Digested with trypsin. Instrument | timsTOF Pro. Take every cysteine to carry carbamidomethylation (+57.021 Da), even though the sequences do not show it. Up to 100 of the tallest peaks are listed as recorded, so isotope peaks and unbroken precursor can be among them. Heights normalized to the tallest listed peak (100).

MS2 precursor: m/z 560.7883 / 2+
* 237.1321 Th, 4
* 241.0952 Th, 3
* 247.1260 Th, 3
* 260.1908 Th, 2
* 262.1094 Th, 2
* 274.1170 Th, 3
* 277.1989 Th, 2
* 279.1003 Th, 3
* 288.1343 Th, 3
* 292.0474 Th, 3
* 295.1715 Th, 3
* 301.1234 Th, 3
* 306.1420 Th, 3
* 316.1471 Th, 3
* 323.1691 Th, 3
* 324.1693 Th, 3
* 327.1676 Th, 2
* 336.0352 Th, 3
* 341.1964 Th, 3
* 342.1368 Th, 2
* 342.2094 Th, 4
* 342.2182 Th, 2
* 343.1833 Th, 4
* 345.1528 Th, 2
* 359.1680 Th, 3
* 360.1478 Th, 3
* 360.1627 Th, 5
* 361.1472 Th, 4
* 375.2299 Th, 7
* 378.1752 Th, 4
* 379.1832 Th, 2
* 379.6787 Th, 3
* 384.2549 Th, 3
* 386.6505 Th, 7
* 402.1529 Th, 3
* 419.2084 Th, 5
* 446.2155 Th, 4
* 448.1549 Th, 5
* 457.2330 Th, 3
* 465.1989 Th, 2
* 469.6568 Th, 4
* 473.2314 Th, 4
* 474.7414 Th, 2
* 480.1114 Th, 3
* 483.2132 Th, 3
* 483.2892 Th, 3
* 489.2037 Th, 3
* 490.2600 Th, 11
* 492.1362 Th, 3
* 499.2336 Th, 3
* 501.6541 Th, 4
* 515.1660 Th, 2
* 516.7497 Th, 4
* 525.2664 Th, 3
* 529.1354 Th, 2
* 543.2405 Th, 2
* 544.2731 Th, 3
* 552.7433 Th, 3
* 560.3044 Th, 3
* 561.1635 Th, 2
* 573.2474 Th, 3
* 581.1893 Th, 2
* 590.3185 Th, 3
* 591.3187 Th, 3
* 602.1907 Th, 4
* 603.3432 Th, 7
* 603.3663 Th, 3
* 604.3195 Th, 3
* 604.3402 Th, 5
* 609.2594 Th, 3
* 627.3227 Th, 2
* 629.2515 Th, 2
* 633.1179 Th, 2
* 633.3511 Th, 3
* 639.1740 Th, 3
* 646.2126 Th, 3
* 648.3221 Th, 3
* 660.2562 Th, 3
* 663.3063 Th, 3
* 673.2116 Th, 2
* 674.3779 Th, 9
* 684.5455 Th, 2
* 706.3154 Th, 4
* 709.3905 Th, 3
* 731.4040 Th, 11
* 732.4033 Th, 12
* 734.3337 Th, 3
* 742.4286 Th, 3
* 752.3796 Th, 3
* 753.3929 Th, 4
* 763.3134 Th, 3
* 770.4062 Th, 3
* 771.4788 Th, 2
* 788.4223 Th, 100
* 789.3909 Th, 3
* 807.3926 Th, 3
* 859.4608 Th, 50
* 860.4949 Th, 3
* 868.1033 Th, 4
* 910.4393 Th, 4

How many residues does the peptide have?
Residue count: 12.

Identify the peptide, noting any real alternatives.
GGFAGGALISDR
Est. probability: 99%

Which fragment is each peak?
490.26,y4
603.34,y5
674.38,y6
731.40,y7
788.42,y8
859.46,y9
359.17,y3-H2O
360.15,y3-NH3
473.23,y4-NH3
770.41,y8-H2O
316.15,int(ISD)

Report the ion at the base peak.
The peak at m/z 788.4223 is the ion y8, which here means the last 8 residues (GGALISDR), charge 1+.

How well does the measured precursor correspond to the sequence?
With a calculated m/z of 560.7909, the error comes to -4.7 ppm.

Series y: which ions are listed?
y4, y5, y6, y7, y8 and y9.